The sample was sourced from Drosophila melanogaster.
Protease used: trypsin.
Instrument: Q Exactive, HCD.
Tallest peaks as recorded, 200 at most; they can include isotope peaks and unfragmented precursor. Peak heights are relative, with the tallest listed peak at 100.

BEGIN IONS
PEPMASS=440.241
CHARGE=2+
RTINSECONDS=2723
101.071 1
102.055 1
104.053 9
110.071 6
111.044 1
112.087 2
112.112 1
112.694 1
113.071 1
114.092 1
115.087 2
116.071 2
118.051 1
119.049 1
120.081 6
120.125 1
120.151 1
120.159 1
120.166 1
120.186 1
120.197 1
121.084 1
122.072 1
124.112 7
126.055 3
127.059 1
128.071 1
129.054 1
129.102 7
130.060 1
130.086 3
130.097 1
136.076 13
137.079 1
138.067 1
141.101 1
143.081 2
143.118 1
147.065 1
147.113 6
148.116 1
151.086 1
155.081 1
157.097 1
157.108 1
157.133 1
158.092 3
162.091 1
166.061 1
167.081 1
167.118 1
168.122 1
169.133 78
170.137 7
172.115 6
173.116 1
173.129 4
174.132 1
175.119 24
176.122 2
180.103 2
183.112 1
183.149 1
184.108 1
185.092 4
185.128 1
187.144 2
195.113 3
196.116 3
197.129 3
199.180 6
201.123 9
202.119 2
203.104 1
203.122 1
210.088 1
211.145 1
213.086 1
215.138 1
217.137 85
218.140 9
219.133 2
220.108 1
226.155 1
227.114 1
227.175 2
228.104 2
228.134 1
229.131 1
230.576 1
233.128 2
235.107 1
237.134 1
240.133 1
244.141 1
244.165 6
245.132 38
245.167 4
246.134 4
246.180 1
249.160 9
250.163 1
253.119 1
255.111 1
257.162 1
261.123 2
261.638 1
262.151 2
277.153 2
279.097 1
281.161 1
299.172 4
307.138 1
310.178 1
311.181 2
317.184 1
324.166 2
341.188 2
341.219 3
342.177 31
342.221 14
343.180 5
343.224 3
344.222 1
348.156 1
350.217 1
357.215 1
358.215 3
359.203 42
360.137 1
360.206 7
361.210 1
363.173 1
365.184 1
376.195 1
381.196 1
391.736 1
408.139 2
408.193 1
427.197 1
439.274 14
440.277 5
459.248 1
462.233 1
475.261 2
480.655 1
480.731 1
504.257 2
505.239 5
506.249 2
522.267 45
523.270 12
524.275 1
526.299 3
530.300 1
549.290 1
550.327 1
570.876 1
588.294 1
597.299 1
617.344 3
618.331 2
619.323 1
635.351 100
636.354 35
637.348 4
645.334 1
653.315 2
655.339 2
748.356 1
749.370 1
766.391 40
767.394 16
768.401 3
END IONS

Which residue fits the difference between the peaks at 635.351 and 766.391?
The residue mass of methionine (M) is 131.040, which matches the gap of 131.040.

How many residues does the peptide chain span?
Number of residues: 7.

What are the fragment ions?
175.119	y1+ +R
262.151	y2+ +S
359.203	y3+ +P
522.267	y4+ +Y
261.638	y4++
635.351	y5+ +L
766.391	y6+ +M
245.132	b2+ +IM
358.215	b3+ +L
618.331	b5+ +YP
157.108	y1-H2O+
158.092	y1-NH3+
244.141	y2-H2O+
342.177	y3-NH3+
504.257	y4-H2O+
505.239	y4-NH3+
617.344	y5-H2O+
749.370	y6-NH3+
217.137	a2+
157.097	internal PS-CO
167.081	internal PS-H2O
185.092	internal PS
233.128	internal YP-CO
249.160	internal LY-CO
261.123	internal YP
277.153	internal LY
348.156	internal YPS
408.193	internal MLY
104.053	immonium M
112.087	immonium R-NH3
136.076	immonium Y
137.079	immonium Y iso1
176.122	y1+ iso1
218.140	a2+ iso1
246.134	b2+ iso1
250.163	internal LY-CO iso1
343.180	y3-NH3+ iso1
360.206	y3+ iso1
361.210	y3+ iso2
523.270	y4+ iso1
524.275	y4+ iso2
636.354	y5+ iso1
767.394	y6+ iso1
768.401	y6+ iso2

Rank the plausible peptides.
IMLYPSR
Confidence: 99%
Could also be: nothing close

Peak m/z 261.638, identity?
For m/z 261.638, the assignment is y4++: the last 4 residues (YPSR), charge 2+.

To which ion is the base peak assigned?
The ion y5+ gives the peak at m/z 635.351; it corresponds to the last 5 residues (LYPSR), charge 1+.